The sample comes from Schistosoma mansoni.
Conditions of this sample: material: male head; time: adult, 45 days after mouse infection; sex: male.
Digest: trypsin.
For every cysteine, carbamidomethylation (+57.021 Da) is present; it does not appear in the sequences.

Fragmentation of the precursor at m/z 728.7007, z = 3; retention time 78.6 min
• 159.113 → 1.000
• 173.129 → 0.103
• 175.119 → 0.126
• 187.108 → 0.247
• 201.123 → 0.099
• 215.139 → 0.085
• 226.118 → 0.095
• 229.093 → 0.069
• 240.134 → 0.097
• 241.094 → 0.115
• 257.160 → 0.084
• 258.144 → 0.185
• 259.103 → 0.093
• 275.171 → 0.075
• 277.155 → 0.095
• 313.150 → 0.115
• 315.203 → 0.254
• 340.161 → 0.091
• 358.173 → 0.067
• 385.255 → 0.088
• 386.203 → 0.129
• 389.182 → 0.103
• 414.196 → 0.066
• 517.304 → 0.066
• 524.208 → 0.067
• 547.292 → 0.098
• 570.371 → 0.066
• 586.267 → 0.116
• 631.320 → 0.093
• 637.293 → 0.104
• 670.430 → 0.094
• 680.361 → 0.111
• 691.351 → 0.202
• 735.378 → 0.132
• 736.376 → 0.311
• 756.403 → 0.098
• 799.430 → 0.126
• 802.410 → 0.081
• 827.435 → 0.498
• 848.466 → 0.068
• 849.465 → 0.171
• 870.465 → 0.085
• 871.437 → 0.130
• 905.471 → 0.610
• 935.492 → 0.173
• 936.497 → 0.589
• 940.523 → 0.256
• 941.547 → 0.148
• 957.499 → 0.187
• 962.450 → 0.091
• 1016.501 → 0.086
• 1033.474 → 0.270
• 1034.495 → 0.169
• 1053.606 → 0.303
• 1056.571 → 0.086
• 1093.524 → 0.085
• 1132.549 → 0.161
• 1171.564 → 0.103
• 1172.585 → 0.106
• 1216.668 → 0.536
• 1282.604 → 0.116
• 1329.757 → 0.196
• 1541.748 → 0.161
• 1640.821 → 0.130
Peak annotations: 275.171 -> y2, 517.304 -> y4, 680.361 -> y5, 905.471 -> y7, 1034.495 -> y8, 1171.564 -> y9, 1541.748 -> y12, 1640.821 -> y13, 870.465 -> y14++, 187.108 -> b2, 358.173 -> b4, 257.160 -> y2-H2O, 258.144 -> y2-NH3, 386.203 -> y3-H2O, 1016.501 -> y8-H2O, 1282.604 -> y10-NH3, 226.118 -> b3-H2O, 340.161 -> b4-H2O, 631.320 -> b12-H2O++, 159.113 -> a2, 241.094 -> internal GNS-H2O, 259.103 -> internal GNS, 389.182 -> internal PQY, 524.208 -> internal EQHE
Proposed peptide: SVGNSVVIEQHEPQYLEQK 99%
PTMs: none; Molecular formula: C95H150N26O33; Calculated monoisotopic mass: 2183.0859 Da; Precursor error: -2.6 ppm; Share of listed intensity explained: 38%; Cleavages seen: 11 of 18; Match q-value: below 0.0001; Protein: Erythrocyte membrane protein, putative (A0A5K4F7L8); Location: 917-935; Species: Schistosoma mansoni; Residues the ladder does not order: S1-V2, G3-N4, I8-Q10, P13-Q14, L16-E17, Q18-K19